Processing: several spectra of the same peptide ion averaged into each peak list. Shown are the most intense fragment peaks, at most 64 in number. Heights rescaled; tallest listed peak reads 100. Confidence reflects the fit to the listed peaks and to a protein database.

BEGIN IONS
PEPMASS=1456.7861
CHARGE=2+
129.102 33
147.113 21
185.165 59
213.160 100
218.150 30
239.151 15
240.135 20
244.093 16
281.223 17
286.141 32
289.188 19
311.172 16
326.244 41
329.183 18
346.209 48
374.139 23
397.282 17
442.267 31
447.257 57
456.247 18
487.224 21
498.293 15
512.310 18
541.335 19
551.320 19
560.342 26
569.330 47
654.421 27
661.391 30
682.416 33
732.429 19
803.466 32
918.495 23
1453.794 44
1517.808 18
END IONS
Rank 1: LVLADGLIDASAQKPEM[Oxidation]IIDAATLTGAAK
Confidence in the match: 0.99
Could also be: none in contention
PTMs: oxidation on M17 | Chemical formula: C127H218N32O43S | Calculated mass: 2911.5576 Da | Matched intensity: 85% | Organism: Escherichia coli
Fragment assignments: 129.10 [y1-H2O] | 147.11 [y1] | 185.17 [a2] | 213.16 [b2] | 218.15 [y2] | 244.09 [internal ADG] | 286.14 [internal DGL] | 289.19 [y3] | 326.24 [b3] | 329.18 [y4-NH3] | 346.21 [y4] | 374.14 [internal PEM[Oxidation]] | 397.28 [b4] | 447.26 [y5] | 487.22 [internal PEM[Oxidation]I] | 512.31 [b5] | 541.34 [a6] | 551.32 [b6-H2O] | 560.34 [y6] | 569.33 [b6] | 654.42 [a7] | 661.39 [y7] | 682.42 [b7] | 732.43 [y8] | 803.47 [y9] | 918.50 [y10] | 1453.79 [y15-CH4SO]

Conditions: The sample was sourced from Escherichia coli. Frag. method: HCD.